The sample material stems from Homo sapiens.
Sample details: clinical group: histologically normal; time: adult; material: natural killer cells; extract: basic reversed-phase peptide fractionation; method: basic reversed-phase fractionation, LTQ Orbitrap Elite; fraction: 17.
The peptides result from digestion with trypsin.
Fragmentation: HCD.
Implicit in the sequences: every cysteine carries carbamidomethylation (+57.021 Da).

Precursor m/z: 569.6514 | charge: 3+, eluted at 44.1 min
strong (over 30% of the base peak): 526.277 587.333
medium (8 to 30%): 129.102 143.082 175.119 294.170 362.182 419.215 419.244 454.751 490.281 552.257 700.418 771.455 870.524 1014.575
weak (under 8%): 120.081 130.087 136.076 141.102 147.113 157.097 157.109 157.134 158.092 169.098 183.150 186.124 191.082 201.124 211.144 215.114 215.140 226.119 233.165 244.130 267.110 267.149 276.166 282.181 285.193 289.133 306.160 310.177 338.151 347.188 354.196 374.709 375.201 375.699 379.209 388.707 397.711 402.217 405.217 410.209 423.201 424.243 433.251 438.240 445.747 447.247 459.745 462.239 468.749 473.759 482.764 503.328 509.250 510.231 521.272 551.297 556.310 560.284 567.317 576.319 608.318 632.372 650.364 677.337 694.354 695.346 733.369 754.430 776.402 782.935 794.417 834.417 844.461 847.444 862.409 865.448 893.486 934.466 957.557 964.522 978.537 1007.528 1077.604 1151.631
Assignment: (carb)-VGKVEHGSVALPAIMR
Conf.: 99%
Mods: carbamylation on the N-terminus
Theoretical neutral mass: 1705.9298 Da
Organism: Homo sapiens
Fragment matches:
int. PA-CO: 141.102
b1+: 143.082
y1-H2O+: 157.109
y1-NH3+: 158.092
int. PA: 169.098
y1+: 175.119
int. LP-CO: 183.150
int. GK: 186.124
int. LP: 211.144
int. GSV-H2O: 226.119
int. GSV: 244.130
int. EH: 267.110
int. ALP: 282.181
int. GKV: 285.193
y2-NH3+: 289.133
y5++: 294.170
y2+: 306.160
b6++: 347.188
b7++: 375.699
y3-NH3+: 402.217
b8-H2O++: 410.209
b8++: 419.215
y3+: 419.244
int. VEHG: 423.201
b9-H2O++: 459.745
b9++: 468.749
y4+: 490.281
b5+: 556.310
y11-H2O++: 567.317
y11++: 576.319
y5+: 587.333
y6+: 700.418
b7-NH3+: 733.369
y14++: 754.430
y7+: 771.455
y15++: 782.935
y8+: 870.524
y9+: 957.557
b10+: 1007.528
y10+: 1014.575
y11+: 1151.631